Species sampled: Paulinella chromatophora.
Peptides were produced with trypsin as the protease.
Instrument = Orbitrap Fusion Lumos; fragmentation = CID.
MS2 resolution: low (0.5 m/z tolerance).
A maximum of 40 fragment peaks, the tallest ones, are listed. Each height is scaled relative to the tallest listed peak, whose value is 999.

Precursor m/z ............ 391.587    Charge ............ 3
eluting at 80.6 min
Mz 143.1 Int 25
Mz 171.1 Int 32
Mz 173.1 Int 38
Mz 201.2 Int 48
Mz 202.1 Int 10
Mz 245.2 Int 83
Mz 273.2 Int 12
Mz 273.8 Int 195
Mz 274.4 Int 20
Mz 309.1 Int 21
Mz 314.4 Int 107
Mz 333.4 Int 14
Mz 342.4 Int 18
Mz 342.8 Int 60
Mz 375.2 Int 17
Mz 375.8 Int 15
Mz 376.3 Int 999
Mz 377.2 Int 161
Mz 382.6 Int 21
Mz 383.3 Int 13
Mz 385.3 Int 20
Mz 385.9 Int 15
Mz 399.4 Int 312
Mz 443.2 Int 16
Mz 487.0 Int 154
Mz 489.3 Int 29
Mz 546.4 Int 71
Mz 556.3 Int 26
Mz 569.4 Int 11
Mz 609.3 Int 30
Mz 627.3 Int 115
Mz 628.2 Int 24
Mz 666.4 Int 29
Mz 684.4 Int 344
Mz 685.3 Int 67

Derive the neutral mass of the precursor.
Take the m/z, subtract 1.00728, multiply what remains by 3, and you get 1171.739 Da.

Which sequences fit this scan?
TVLELAGIK[+229.1629]
Match probability: 99%

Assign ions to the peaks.
a2+ 173.1; b2+ 201.2; y2++ 245.2; y3++ 273.8; y4++ 309.1; b6++ 314.4; b7++ 342.8; y1+ 376.3; y1+ 13C 377.2; b8++ 399.4; b4+ 443.2; y7++ 487.0; y2+ 489.3; y3+ 546.4; b5+ 556.3; b6-H2O+ 609.3; b6+ 627.3; b6+ 13C 628.2; b7-H2O+ 666.4; b7+ 684.4; b7+ 13C 685.3

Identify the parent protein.
Small ribosomal subunit protein uS5c (rps5, B1X4Z2), residues 166 to 174 (other genes whose proteins hold it: 1).

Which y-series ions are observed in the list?
y1, y2, y3, y4 and y7.

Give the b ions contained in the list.
b2, b4, b5, b6, b7 and b8.

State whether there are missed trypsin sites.
There are none.